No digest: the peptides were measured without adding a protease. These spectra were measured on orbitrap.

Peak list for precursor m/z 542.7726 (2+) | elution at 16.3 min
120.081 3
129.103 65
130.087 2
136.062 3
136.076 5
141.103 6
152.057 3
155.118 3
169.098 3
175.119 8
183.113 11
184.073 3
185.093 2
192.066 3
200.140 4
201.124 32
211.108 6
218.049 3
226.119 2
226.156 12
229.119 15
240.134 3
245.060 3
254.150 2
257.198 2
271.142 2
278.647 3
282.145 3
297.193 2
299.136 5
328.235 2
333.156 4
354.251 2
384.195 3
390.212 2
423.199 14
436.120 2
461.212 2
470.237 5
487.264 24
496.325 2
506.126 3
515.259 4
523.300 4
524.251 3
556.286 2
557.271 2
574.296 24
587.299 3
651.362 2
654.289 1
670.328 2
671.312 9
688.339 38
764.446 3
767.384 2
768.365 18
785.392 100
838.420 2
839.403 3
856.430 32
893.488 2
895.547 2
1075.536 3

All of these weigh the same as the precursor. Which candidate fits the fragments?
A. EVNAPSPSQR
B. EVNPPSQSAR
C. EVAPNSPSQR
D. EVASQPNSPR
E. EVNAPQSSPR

Answer: C, EVAPNSPSQR.

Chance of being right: 0.99
Peak assignments:
mz,ion
141.103,int AP-CO
169.098,int AP
175.119,y1
185.093,int SP
201.124,a2
211.108,b2-H2O
229.119,b2
278.647,y5-H2O^2+
282.145,b3-H2O
299.136,int PNS
384.195,y7-H2O^2+
390.212,y3
470.237,y4-NH3
487.264,y4
556.286,y5-H2O
557.271,y5-NH3
574.296,y5
670.328,y6-H2O
671.312,y6-NH3
688.339,y6
767.384,y7-H2O
768.365,y7-NH3
785.392,y7
838.420,y8-H2O
839.403,y8-NH3
856.430,y8